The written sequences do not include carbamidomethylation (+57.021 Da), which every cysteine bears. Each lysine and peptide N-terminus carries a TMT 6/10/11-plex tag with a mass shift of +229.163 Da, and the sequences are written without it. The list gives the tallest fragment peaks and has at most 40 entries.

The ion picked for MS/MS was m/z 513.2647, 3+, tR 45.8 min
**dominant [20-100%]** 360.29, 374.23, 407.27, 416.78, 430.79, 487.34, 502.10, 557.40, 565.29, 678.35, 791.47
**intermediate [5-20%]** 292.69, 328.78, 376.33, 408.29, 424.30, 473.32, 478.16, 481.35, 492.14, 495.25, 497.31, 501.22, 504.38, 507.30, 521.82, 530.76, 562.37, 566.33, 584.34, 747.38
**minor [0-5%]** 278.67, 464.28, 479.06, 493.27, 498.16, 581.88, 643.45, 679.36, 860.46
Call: GHCYLLSAPGPH
Chance of being right: 99%
PTMs: only the fixed ones | Molecular formula: C66[13C]4H105N18[15N]O18S | Precursor mass error: +0.8 ppm | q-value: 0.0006 | Precursor neutral mass: 1536.772 Da | Peptide ends: one end was not made by the enzyme | Order not shown by the fragments: G1-H2, P9-G10, P11-H12
Identified fragments:
- b3²⁺, 292.69
- b4²⁺, 374.23
- y4, 407.27
- y4 isotope, 408.29
- b2, 424.30
- b5²⁺, 430.79
- b6²⁺, 487.34
- precursor-H2O³⁺, 507.30
- b7-H2O²⁺, 521.82
- b7²⁺, 530.76
- b8-H2O²⁺ or y10²⁺, 557.40
- y6, 565.29
- b3, 584.34
- b10²⁺, 643.45
- y7, 678.35
- y7 isotope, 679.36
- b4, 747.38
- y8, 791.47
- b5, 860.46

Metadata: Biological source: Homo sapiens. Experimental condition: run type: fraction series; strain: Jurkat; material: cells; health: T-cell acute lymphoblastic leukemia cell line; time: 4 hours; tmt channels: vehicle (DMSO) x3, ALV1 1 µM, ALV2 1 µM; fraction: 7. Enzyme: trypsin. Precursors were fragmented using CID; instrument: Orbitrap Fusion Lumos. MS2 resolution: low (0.5 m/z tolerance).